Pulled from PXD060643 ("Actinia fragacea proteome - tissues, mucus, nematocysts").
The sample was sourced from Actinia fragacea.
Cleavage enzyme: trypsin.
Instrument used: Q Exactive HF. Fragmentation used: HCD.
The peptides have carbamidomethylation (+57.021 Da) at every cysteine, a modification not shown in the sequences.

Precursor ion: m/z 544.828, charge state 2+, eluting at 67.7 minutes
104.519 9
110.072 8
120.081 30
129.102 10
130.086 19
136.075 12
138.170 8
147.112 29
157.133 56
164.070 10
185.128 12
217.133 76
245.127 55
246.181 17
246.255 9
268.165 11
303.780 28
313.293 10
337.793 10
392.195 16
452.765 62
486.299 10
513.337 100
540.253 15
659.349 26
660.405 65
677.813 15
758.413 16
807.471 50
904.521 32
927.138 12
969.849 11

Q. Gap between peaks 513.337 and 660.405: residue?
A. Taking the difference yields 147.068, in agreement with phenylalanine (F), residue mass 147.068.

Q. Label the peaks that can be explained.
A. 147.112 = y1 +K, 246.181 = y2 +V, 513.337 = y5 +PGL, 660.405 = y6 +F, 807.471 = y7 +F, 904.521 = y8 +P, 452.765 = y8^2+, 185.128 = b2 +AL, 129.102 = y1-H2O, 130.086 = y1-NH3, 157.133 = a2, 217.133 = internal PF-CO, 245.127 = internal PF, 268.165 = internal PGL, 392.195 = internal PFF, 659.349 = internal PFFPGL, 120.081 = Imm-F

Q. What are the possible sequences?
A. ALPFFPGLVK
Probability: 0.99
Could also be: nothing close

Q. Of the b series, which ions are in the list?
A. b2.

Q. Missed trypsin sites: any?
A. No site was missed.

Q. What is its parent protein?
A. Nucleoside diphosphate kinase (LOC116297553, A0A6P8IAB7, Actinia tenebrosa), residues 138 to 147.

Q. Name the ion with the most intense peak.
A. The peak at m/z 513.337 is the ion y5, which here means the last 5 residues (PGLVK), charge 1+.